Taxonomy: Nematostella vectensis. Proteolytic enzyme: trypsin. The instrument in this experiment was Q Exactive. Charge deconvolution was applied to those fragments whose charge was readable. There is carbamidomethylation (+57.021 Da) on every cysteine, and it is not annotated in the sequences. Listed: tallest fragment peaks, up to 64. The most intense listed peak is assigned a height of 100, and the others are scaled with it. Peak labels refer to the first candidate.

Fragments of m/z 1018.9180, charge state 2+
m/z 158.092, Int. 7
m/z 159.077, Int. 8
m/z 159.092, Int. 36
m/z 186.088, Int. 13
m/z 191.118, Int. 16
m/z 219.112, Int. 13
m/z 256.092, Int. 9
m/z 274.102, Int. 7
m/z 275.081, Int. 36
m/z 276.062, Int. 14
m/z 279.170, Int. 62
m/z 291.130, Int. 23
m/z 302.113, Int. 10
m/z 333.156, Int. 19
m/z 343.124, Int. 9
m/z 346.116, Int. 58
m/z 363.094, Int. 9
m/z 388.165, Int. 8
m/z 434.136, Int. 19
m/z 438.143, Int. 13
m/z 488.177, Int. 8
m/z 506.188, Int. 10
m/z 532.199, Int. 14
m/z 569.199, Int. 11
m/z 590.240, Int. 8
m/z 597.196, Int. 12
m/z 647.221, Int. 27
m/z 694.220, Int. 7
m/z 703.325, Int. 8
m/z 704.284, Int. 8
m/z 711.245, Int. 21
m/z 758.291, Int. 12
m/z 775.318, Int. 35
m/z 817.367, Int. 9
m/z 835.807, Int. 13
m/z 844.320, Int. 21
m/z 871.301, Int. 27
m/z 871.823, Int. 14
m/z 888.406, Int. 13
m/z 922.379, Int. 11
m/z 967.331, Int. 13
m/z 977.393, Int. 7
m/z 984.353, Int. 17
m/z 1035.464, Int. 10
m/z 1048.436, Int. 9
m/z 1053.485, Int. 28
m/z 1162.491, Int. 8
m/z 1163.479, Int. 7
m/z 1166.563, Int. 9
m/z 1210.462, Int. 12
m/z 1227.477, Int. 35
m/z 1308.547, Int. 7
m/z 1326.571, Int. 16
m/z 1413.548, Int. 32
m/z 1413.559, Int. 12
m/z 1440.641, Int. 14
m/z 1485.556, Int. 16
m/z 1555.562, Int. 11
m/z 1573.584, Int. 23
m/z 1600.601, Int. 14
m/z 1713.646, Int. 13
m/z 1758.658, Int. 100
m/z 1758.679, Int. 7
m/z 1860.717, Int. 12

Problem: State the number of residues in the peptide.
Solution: It contains 16 residues.

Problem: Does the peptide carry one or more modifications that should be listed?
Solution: None.

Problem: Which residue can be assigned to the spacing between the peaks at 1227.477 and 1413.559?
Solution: The spacing comes out at 186.082. That corresponds to tryptophan (W), residue mass 186.079.

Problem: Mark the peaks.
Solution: 279.170 -> y_2 +FL | 1053.485 -> y_8 | 1166.563 -> y_9 +L | 1440.641 -> y_11 +NC | 159.077 -> b_2 +AS | 274.102 -> b_3 +D | 434.136 -> b_4 +C | 597.196 -> b_5 +Y | 711.245 -> b_6 +N | 984.353 -> b_8 +CL | 1227.477 -> b_10 +KD | 1413.559 -> b_11 +W | 1573.584 -> b_12 +C | 844.320 -> b_13++ +N | 1758.658 -> b_14 +A | 1035.464 -> y_8-H2O | 256.092 -> b_3-H2O | 694.220 -> b_6-NH3 | 967.331 -> b_8-NH3 | 1210.462 -> b_10-NH3 | 1555.562 -> b_12-H2O | 835.807 -> b_13-NH3++ | 569.199 -> a_5 | 158.092 -> internal-NA-CO | 186.088 -> internal-NA | 191.118 -> internal-AF-CO | 219.112 -> internal-AF | 275.081 -> internal-NC | 276.062 -> internal-DC | 302.113 -> internal-DW | 333.156 -> internal-NAF | 346.116 -> internal-CNA | 388.165 -> internal-NCL | 438.143 -> internal-CYN | 532.199 -> internal-WCNA | 590.240 -> internal-KDWC | 159.092 -> imm(W)

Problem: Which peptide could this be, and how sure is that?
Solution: ASDCYNCLKDWCNAFL
Estimated confidence: 0.99

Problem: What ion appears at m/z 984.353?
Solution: m/z 984.353 is b_8: the first 8 residues (ASDCYNCL), charge 1+.

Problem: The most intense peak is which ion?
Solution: Peak m/z 1758.658 -> b_14: the first 14 residues (ASDCYNCLKDWCNA), charge 1+.

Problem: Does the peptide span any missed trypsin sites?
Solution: Uncut after K9; total 1.

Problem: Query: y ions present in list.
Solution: y2, y8, y9 and y11.